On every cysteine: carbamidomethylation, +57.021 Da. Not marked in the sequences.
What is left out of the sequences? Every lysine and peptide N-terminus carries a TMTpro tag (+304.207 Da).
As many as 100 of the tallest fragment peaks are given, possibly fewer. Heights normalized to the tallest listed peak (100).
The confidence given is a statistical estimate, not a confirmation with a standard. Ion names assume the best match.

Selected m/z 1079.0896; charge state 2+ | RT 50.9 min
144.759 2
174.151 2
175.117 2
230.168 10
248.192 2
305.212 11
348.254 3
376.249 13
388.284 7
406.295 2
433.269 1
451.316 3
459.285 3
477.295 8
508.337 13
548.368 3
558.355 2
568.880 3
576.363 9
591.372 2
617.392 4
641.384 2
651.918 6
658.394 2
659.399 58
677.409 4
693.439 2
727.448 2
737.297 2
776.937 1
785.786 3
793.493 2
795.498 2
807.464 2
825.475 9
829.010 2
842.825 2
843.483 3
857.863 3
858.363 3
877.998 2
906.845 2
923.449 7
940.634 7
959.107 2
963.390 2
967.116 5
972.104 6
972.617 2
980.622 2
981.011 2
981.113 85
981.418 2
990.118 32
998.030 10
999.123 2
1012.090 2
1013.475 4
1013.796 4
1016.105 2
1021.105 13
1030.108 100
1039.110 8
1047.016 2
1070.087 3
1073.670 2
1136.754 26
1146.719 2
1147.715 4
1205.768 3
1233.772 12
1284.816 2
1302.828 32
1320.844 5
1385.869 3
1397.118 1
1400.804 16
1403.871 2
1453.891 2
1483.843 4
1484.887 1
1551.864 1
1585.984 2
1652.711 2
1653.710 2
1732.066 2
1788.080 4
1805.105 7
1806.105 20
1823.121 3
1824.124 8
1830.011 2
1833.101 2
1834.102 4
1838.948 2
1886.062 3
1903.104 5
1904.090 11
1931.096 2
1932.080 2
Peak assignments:
1030.108 parent-H3PO4(2+)
659.399 b4-H3PO4
1302.828 y7-H3PO4
1136.754 y5
1400.804 y7
376.249 b1
508.337 y2
305.212 whole tag
576.363 b3
477.295 b2
940.634 y3
923.449 b6-H3PO4
651.918 y7-H3PO4(2+)
1483.843 y8-H3PO4
451.316 y1
568.880 y5(2+)
548.368 a3
1070.087 parent-H2O(2+)
348.254 a1
1205.768 y6-H3PO4
459.285 b2-H2O
558.355 b3-H2O
1551.864 b9-H3PO4
Call: ATVT(ph)PS(ph)PVKGK - secure, 99%
Formula: C72[13C]21H162N16[15N]6O30P2 | Theoretical neutral mass: 2156.1829 Da | Precursor mass error: -8.5 ppm | Intensity explained: 47% | Cleavages seen: 8 of 10 | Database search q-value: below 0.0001 | Residues the ladder does not order: P5-S6, P7-V8

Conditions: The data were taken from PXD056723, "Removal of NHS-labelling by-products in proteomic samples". Species in the dataset: Homo sapiens and Bos taurus. Tryptic digests labelled with TMTpro, quenched/treated with Tris, hydroxylamine or methylamine (or methanol, ammonium hydroxide for protein mix, 3 h); channels pooled and phosphopeptides enriched with magnetic Zr IMAC beads; LC-MS/MS on Orbitrap Ascend. Experimental condition: strain: Expi293; material: cell line tryptic peptides; treatment: pooled quench conditions; extract: phosphopeptide enriched (Zr IMAC); pooled channels: Tris, hydroxylamine, methylamine quench. Digestion was done with trypsin. Spectra were recorded on Orbitrap Ascend using HCD fragmentation.